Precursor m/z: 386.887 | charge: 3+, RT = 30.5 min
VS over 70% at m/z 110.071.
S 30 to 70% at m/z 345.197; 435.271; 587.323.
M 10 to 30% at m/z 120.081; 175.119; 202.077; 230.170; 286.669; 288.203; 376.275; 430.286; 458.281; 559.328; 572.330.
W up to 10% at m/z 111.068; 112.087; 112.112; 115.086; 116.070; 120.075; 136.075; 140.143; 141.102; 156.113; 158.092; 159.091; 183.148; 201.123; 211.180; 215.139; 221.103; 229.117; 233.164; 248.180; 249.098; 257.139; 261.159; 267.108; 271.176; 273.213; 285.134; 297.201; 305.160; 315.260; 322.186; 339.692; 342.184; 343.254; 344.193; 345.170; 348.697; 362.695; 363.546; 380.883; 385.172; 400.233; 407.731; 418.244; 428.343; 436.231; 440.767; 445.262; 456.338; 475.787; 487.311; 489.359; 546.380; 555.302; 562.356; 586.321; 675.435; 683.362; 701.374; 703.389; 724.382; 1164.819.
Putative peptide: (+229.16)-DLEHFLR
Match confidence: likely
Could also be: (+229.16)-DIEHFLR (long shot)
Mass alone cannot separate the I and L versions.
Peak annotations (first sequence):
H immonium: 110.071
y3+: 435.271
b3+: 587.323
b1+: 345.197
y1+: 175.119
b2+: 458.281
y4++: 286.669
F immonium: 120.081
y2+: 288.203
y4+: 572.330
a3+: 559.328
a2+: 430.286
cleaved tag: 230.170
b4++: 362.695
internal FL-CO: 233.164
y2-NH3+: 271.176
y1-NH3+: 158.092
internal HF: 285.134
b4+: 724.382
y5+: 701.374
y3-NH3+: 418.244
internal EH-H2O: 249.098
p-H2O+++: 380.883
internal FL: 261.159
internal HF-CO: 257.139
y5-H2O+: 683.362
R-NH3 immonium: 112.087
y5-H2O++: 342.184
y4-NH3+: 555.302
y6++: 407.731
b5++: 436.231
internal EH: 267.108

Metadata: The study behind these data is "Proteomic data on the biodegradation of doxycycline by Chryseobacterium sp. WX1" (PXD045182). The sample derives from Chryseobacterium sp. P567. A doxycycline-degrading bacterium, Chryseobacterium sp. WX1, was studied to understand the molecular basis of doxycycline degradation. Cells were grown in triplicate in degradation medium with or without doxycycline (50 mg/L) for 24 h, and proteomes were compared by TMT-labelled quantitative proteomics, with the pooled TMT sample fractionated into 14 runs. Recorded for this sample: strain: WX1; material: cells; time: 24 h; medium: doxycycline degradation medium. The protein sample was treated with trypsin for digestion. Fragmentation was carried out by HCD, with Orbitrap Exploris 480 as the instrument.